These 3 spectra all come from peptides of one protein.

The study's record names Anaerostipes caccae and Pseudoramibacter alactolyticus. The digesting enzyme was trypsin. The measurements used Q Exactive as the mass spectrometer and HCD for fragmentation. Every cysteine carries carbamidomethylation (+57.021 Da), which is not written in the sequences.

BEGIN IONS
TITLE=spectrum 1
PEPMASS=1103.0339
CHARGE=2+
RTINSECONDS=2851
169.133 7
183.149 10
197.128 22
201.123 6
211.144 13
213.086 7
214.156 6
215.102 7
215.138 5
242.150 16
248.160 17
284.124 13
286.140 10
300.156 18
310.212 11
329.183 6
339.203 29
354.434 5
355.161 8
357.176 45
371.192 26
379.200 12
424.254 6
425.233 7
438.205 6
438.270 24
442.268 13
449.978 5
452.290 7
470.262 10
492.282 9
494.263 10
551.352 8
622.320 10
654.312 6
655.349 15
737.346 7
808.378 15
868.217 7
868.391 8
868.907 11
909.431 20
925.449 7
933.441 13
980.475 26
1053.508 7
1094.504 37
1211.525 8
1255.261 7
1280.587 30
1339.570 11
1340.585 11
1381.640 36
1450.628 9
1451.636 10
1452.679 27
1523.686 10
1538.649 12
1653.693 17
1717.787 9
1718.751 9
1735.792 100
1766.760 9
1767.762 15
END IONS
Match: AAVDLPDAATWNATADQFEAK (prob. 90%)
Peak labels: 1735.792: y16; 357.176: b4; 1094.504: y10; 1381.640: y12; 1280.587: y11; 1452.679: y13; 980.475: y9; 909.431: y8; 242.150: b3; 808.378: y7; 442.268: a5; 284.124: internal PDA; 211.144: internal LP; 470.262: b5; 494.263: y4; 183.149: internal LP-CO; 622.320: y5; 286.140: internal AVD; 1718.751: y16-NH3; 1717.787: y16-H2O; 868.391: y16^2; 355.161: internal PDAA; 215.102: internal VD; 213.086: internal PD; 925.449: b10; 737.346: y6; 214.156: a3; 201.123: y2-NH3; 329.183: y3-H2O

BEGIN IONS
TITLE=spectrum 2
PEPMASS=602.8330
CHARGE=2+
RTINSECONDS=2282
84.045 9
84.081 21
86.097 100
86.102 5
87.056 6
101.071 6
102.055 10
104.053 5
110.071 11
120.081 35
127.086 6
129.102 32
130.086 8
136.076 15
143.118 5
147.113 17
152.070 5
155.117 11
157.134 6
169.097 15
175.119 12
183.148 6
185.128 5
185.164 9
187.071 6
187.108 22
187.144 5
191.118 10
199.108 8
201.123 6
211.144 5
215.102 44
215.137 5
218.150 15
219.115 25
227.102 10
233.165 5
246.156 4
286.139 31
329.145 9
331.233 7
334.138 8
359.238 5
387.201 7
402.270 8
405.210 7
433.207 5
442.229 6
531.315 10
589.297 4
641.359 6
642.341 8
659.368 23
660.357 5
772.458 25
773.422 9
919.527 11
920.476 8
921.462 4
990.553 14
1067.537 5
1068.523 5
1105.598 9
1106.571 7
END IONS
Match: VDAFIQEALAK (prob. 99%)
Peak labels: 86.097: L/I immonium; 215.102: b2; 120.081: F immonium; 129.102: y1-H2O; 286.139: b3; 772.458: y7; 659.368: y6; 187.108: a2; 84.081: K-NH3 immonium; 147.113: y1; 218.150: y2; 990.553: y9; 919.527: y8; 531.315: y5; 102.055: E immonium; 84.045: E-H2O immonium; 1105.598: y10; 329.145: internal QEA; 402.270: y4; 642.341: y6-NH3; 334.138: internal DAF; 130.086: y1-NH3; 405.210: a4; 331.233: y3; 442.229: internal IQEA; 641.359: y6-H2O; 101.071: Q immonium; 201.123: y2-NH3; 187.071: internal DA; 157.134: internal AL-CO; 433.207: b4; 185.128: internal AL

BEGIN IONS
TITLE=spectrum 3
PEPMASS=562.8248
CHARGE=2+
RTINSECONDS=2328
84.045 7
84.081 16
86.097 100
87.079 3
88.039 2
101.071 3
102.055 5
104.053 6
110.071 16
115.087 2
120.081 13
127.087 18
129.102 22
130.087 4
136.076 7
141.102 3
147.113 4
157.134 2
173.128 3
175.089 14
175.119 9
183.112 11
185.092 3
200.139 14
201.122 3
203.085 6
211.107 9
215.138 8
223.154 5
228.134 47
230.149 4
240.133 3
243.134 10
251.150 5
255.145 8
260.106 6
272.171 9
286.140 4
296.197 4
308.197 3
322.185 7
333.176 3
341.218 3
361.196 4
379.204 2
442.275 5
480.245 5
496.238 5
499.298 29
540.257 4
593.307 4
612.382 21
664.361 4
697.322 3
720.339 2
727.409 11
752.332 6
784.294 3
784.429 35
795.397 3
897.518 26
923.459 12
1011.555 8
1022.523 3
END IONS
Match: LNLGDIGGIPR (prob. 99%)
Peak labels: 86.097: L/I immonium; 228.134: b2; 784.429: y8; 499.298: y5; 897.518: y9; 612.382: y6; 200.139: a2; 727.409: y7; 272.171: y2; 211.107: b2-NH3; 175.119: y1; 1011.555: y10; 255.145: y2-NH3; 496.238: b5-NH3; 442.275: y4; 286.140: internal LGD; 341.218: b3; 88.039: D immonium

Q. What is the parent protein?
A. Hydroxylamine reductase (hcp, E6MEI8, Pseudoramibacter alactolyticus).

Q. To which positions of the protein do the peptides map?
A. AAVDLPDAATWNATADQFEAK (107-127), VDAFIQEALAK (174-184), LNLGDIGGIPR (439-449).

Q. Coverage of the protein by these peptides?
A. 43 of 550 residues; coverage 8%.